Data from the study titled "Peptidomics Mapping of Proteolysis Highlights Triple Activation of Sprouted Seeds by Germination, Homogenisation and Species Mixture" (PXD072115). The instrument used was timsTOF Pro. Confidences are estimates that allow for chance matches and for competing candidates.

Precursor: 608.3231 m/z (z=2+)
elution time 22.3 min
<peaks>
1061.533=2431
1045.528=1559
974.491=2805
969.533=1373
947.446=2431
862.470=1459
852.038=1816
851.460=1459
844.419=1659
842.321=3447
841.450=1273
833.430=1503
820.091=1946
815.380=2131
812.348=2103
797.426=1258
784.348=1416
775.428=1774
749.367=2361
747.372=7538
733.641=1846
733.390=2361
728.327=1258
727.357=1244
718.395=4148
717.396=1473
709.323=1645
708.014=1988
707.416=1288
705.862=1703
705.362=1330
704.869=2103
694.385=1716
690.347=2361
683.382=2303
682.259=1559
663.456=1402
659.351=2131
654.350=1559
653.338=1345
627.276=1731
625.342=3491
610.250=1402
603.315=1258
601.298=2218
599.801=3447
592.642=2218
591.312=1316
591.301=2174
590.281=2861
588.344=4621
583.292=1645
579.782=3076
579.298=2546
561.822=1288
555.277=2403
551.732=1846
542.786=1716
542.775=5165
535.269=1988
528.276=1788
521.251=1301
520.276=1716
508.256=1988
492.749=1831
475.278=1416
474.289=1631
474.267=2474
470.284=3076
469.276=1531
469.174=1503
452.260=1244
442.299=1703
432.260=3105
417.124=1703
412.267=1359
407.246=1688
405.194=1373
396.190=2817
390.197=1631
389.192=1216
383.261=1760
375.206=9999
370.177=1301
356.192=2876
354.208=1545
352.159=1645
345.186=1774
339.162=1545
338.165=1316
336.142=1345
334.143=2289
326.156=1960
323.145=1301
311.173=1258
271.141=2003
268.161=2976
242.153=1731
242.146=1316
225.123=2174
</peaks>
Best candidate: IQNLGSEVPMK
Match probability: 0.99
Modified residues: none
Molecular formula: C52H90N14O17S
Calculated mass: 1214.6329 Da
Backbone bonds with an ion: 7 of 10
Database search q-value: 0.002
Order not fixed by the main ion series: I1-Q2, P9-K11
What each peak is: 375.206 -> y3, 474.267 -> y4, 603.315 -> y5, 690.347 -> y6, 747.372 -> y7, 974.491 -> y9, 242.153 -> b2, 356.192 -> b3, 469.276 -> b4, 841.450 -> b8, 542.775 -> y10-H2O 2+, 225.123 -> b2-NH3, 339.162 -> b3-NH3, 599.801 -> p-NH3 2+